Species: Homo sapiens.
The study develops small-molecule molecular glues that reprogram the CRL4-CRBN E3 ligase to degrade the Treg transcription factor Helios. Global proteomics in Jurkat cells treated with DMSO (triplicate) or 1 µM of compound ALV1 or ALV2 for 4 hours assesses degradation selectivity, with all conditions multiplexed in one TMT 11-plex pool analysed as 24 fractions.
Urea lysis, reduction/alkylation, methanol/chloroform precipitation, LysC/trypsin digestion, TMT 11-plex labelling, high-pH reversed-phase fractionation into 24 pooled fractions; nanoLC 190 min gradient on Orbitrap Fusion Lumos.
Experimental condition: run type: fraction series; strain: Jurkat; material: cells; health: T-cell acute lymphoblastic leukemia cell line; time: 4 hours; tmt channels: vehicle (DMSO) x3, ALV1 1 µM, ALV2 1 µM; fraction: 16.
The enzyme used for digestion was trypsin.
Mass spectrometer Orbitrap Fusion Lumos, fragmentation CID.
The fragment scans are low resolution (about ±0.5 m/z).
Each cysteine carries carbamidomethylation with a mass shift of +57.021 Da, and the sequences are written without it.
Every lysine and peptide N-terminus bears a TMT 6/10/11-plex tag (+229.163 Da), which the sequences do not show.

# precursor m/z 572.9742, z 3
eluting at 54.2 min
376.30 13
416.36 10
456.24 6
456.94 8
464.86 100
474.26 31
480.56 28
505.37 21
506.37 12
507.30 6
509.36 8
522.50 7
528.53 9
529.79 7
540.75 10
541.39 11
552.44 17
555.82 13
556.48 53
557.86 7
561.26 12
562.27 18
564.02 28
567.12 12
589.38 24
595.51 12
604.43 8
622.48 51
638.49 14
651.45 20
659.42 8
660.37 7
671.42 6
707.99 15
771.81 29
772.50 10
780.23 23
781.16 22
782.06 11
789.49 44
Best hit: EDVSELRNELQR (0.98)
Mods: only the fixed ones; Formula: C68[13C]4H122N21[15N]O26; Calculated mass: 1715.9005 Da; Precursor error: +0.1 ppm; Explained intensity: 42%; Backbone bonds with an ion: 6 of 11; Protein: Mediator of RNA polymerase II transcription subunit 28 (MED28, Q9H204); Protein positions: 113-124; Organism: Homo sapiens; Order not shown by the fragments: E1-D2, V3-E5, L6-R7, N8-E9
Marked peaks:
376.30 13 (none)
416.36 10 (y3)
456.24 6 (none)
456.94 8 (none)
464.86 100 (y7++)
474.26 31 (b2)
480.56 28 (none)
505.37 21 (none)
506.37 12 (none)
507.30 6 (none)
509.36 8 (none)
522.50 7 (none)
528.53 9 (none)
529.79 7 (none)
540.75 10 (none)
541.39 11 (none)
552.44 17 (none)
555.82 13 (none)
556.48 53 (none)
557.86 7 (none)
561.26 12 (none)
562.27 18 (none)
564.02 28 (none)
567.12 12 (precursor-H2O+++)
589.38 24 (none)
595.51 12 (none)
604.43 8 (none)
622.48 51 (y10++)
638.49 14 (none)
651.45 20 (b9++)
659.42 8 (y5)
660.37 7 (none)
671.42 6 (none)
707.99 15 (b10++)
771.81 29 (b11++)
772.50 10 (none)
780.23 23 (none)
781.16 22 (none)
782.06 11 (none)
789.49 44 (b5)